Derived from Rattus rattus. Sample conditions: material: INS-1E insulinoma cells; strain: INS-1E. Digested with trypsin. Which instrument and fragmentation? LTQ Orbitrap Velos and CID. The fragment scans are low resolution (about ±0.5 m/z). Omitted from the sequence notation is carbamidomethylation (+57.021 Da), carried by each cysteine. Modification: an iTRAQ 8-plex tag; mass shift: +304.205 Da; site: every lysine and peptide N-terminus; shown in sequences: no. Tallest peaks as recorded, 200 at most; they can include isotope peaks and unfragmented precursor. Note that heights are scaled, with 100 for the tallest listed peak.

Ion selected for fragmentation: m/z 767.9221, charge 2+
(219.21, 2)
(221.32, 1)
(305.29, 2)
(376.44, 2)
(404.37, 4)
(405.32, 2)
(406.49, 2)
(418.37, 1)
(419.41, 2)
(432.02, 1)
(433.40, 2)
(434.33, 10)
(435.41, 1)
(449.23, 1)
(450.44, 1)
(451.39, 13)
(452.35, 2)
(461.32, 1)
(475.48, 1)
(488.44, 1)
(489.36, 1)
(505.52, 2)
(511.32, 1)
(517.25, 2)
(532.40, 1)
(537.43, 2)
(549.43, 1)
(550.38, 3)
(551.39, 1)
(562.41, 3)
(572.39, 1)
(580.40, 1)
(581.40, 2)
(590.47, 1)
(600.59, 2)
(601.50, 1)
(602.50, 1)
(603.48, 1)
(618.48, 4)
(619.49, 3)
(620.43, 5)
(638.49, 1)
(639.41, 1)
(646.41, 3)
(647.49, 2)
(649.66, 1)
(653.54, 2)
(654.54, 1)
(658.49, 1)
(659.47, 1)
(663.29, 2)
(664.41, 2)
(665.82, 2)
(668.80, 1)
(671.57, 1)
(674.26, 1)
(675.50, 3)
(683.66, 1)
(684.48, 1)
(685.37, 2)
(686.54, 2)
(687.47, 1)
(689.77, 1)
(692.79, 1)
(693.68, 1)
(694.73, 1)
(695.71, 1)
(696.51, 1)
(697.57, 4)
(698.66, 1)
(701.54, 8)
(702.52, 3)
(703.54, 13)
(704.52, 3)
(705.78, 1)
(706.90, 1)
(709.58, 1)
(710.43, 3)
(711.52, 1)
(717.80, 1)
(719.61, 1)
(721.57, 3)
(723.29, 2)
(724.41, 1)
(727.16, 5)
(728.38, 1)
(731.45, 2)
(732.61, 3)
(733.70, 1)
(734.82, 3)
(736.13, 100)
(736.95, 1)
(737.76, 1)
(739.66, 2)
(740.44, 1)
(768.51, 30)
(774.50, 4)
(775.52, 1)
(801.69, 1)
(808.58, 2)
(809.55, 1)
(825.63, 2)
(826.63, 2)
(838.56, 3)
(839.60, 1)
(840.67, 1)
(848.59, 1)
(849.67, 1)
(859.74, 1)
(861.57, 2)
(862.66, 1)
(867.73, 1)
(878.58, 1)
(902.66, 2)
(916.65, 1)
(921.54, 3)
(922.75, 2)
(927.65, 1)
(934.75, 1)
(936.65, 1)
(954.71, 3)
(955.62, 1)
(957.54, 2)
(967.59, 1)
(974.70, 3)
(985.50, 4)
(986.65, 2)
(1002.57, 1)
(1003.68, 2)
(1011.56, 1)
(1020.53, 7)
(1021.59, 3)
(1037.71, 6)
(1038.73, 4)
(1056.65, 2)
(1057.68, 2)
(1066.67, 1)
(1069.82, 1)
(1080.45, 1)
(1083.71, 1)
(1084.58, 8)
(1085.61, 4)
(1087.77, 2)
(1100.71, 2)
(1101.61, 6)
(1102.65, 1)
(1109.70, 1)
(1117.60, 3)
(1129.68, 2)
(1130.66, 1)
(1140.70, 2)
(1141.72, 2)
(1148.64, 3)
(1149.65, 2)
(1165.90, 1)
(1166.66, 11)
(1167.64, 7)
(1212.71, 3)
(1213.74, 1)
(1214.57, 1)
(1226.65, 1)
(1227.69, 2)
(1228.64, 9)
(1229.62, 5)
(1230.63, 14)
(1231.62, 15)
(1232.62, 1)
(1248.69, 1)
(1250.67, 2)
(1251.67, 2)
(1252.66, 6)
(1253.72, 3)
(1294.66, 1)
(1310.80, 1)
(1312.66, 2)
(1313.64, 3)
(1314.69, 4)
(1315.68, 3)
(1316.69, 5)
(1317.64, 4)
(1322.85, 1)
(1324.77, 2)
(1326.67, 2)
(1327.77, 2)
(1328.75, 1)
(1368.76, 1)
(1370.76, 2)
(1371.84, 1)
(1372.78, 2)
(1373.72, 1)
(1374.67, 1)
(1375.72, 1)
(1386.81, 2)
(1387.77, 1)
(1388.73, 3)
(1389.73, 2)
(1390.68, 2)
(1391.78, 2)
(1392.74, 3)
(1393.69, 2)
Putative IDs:
- EM[Oxidation]EQFVK (prob. 90%)
Mods: oxidation on M2 | Error: -1.7 ppm | Share of listed intensity explained: 10% | Cleavages seen: 6 of 6 | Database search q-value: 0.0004 | Observed mass: 1533.830 Da
Matched peaks: 434.33 b1; 435.41 b1 isotope; 451.39 y1; 452.35 y1 isotope; 550.38 y2; 551.39 y2 isotope; 581.40 b2; 697.57 y3; 698.66 y3 isotope; 710.43 b3; 711.52 b3 isotope; 838.56 b4; 839.60 b4 isotope; 954.71 y5; 955.62 y5 isotope; 985.50 b5; 986.65 b5 isotope; 1101.61 y6; 1102.65 y6 isotope